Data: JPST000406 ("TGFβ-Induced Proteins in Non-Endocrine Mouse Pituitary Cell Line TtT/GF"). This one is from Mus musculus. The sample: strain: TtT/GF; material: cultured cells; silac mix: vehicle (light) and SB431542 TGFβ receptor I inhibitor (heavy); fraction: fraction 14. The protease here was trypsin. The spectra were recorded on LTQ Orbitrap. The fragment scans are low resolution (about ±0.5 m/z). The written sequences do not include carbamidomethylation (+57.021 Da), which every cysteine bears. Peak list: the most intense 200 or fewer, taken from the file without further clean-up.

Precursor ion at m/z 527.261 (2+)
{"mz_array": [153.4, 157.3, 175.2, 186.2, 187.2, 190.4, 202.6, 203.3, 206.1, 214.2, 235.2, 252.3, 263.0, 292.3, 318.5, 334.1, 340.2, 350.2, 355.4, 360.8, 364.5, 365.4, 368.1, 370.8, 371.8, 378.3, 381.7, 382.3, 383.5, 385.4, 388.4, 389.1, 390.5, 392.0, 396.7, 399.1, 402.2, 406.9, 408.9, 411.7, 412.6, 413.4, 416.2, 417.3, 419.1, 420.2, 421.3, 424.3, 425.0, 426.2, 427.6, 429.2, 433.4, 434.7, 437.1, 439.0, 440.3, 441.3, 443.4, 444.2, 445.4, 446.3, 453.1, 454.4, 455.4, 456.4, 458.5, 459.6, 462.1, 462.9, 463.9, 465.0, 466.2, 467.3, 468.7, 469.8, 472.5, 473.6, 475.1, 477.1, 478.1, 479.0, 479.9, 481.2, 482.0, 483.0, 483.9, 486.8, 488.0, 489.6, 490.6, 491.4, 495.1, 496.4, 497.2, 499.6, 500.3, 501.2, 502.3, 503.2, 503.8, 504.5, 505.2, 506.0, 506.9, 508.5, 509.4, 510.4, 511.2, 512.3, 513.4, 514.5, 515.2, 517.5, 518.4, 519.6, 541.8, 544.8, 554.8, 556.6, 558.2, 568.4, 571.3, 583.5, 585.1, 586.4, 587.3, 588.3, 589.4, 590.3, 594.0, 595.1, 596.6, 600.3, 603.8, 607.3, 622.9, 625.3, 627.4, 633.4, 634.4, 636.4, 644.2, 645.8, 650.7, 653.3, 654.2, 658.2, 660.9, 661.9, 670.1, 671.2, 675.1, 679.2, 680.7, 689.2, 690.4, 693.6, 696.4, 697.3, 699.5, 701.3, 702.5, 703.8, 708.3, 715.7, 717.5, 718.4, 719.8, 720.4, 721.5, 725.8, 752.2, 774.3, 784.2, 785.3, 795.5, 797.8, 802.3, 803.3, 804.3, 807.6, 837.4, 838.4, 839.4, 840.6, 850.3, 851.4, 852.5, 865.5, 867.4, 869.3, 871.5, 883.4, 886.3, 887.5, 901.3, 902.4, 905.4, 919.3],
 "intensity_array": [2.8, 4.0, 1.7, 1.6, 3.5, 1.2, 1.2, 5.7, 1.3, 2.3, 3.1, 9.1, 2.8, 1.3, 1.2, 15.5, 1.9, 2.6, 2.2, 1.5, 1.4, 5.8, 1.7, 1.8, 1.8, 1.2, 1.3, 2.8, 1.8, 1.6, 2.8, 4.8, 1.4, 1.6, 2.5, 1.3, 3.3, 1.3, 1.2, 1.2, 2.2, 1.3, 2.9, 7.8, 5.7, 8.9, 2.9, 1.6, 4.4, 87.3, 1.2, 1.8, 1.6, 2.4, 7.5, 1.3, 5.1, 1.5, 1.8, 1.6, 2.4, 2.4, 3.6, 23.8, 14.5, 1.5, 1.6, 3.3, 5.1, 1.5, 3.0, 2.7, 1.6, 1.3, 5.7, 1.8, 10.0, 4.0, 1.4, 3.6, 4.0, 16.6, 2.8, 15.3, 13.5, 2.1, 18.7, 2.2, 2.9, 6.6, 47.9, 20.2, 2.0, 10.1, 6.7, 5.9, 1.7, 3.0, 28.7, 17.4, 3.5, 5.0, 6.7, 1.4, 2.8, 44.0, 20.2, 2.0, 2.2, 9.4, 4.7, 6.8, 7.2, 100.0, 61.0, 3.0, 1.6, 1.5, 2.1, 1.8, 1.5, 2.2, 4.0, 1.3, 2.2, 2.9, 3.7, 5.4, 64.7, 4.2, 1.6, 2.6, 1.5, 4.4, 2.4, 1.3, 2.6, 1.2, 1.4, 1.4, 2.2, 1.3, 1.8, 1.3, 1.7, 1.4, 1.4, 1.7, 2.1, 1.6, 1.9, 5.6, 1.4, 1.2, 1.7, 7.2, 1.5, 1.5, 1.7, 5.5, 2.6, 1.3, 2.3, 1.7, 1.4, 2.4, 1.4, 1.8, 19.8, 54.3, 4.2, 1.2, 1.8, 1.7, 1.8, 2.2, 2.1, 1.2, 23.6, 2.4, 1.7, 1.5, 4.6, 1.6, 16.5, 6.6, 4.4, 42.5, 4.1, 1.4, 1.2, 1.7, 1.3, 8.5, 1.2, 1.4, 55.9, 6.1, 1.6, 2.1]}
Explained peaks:
y2 +VK[Label:13C(6)]: 252.3
y4 +HL: 502.3
y5 +S: 589.4
y6 +M: 720.4
y7 +M: 851.4
y7^2+: 426.2
y8^2+ +D: 483.9
b3 +SDM: 334.1
b6 +MSH: 689.2
b7 +L: 802.3
b8 +V: 901.3
y5-18: 571.3
b6-18: 671.2
b8-18: 883.4
y5 iso1: 590.3
b6 iso1: 690.4
y6 iso1: 721.5
b7 iso1: 803.3
y7 iso1: 852.5
b8 iso1: 902.4
Candidate: SDMMSHLVK[Label:13C(6)] [99%]
Molecular formula: C37[13C]6H74N12O14S2
Cleavages seen: 8 of 8
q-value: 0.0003
Protein's organism: Mus musculus
Residues the ladder does not order: none